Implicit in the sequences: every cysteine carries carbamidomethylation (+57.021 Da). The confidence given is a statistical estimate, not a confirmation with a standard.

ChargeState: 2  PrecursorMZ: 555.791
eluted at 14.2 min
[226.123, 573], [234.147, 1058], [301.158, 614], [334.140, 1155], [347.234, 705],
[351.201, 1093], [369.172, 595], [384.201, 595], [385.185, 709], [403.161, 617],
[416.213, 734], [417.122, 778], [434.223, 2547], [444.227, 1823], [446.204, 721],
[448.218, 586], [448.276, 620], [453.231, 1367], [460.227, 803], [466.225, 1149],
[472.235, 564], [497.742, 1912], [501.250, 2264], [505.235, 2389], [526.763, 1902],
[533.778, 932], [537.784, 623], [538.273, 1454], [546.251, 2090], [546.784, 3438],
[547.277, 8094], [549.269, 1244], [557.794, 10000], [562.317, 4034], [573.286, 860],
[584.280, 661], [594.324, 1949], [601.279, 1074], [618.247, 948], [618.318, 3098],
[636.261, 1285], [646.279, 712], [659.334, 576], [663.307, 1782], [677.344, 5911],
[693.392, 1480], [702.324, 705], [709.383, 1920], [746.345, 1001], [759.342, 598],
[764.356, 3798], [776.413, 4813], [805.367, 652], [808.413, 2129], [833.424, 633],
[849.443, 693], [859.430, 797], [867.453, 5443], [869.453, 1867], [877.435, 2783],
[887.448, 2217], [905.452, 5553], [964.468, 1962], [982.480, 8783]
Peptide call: KDGTFNTLSK (prob. 99%)
Formula: C48H79N13O17 | Explained intensity: 39% | Cleavages seen: 8 of 9 | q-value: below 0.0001 | From protein: Small ribosomal subunit protein uS2 (rpsB, A0A1G5AM34) | Location: 123-132 | Precursor neutral mass: 1109.567 Da
Annotation:
[226.123, 573] "n/a", [234.147, 1058] "y2", [301.158, 614] "n/a", [334.140, 1155] "n/a", [347.234, 705] "n/a",
[351.201, 1093] "n/a", [369.172, 595] "n/a", [384.201, 595] "n/a", [385.185, 709] "n/a", [403.161, 617] "n/a",
[416.213, 734] "int NTLS", [417.122, 778] "n/a", [434.223, 2547] "n/a", [444.227, 1823] "n/a", [446.204, 721] "n/a",
[448.218, 586] "n/a", [448.276, 620] "y4", [453.231, 1367] "n/a", [460.227, 803] "n/a", [466.225, 1149] "n/a",
[472.235, 564] "n/a", [497.742, 1912] "n/a", [501.250, 2264] "n/a", [505.235, 2389] "n/a", [526.763, 1902] "n/a",
[533.778, 932] "n/a", [537.784, 623] "n/a", [538.273, 1454] "n/a", [546.251, 2090] "n/a", [546.784, 3438] "prec-H2O++",
[547.277, 8094] "prec-NH3++", [549.269, 1244] "b5", [557.794, 10000] "n/a", [562.317, 4034] "y5", [573.286, 860] "n/a",
[584.280, 661] "n/a", [594.324, 1949] "n/a", [601.279, 1074] "n/a", [618.247, 948] "n/a", [618.318, 3098] "n/a",
[636.261, 1285] "n/a", [646.279, 712] "b6-NH3", [659.334, 576] "n/a", [663.307, 1782] "b6", [677.344, 5911] "n/a",
[693.392, 1480] "n/a", [702.324, 705] "n/a", [709.383, 1920] "y6", [746.345, 1001] "b7-H2O", [759.342, 598] "n/a",
[764.356, 3798] "b7", [776.413, 4813] "n/a", [805.367, 652] "n/a", [808.413, 2129] "n/a", [833.424, 633] "n/a",
[849.443, 693] "y8-H2O", [859.430, 797] "b8-H2O", [867.453, 5443] "y8", [869.453, 1867] "n/a", [877.435, 2783] "b8",
[887.448, 2217] "n/a", [905.452, 5553] "n/a", [964.468, 1962] "b9", [982.480, 8783] "y9"
Likely co-fragmented peptide: GFEVDKETGK (2+), giving 334.14 (b3) | 434.22 (y4) | 677.34 (y6) | 776.41 (y7) | 805.37 (b7) | 905.45 (y8)

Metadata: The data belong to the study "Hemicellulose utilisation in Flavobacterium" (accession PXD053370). The sample was obtained from Flavobacterium sp. F52. Sample conditions: strain: DSM2064 (UW101); material: whole cells; medium: minimal A medium with glucose. Peptides were produced with trypsin as the protease. The instrument was Orbitrap Fusion.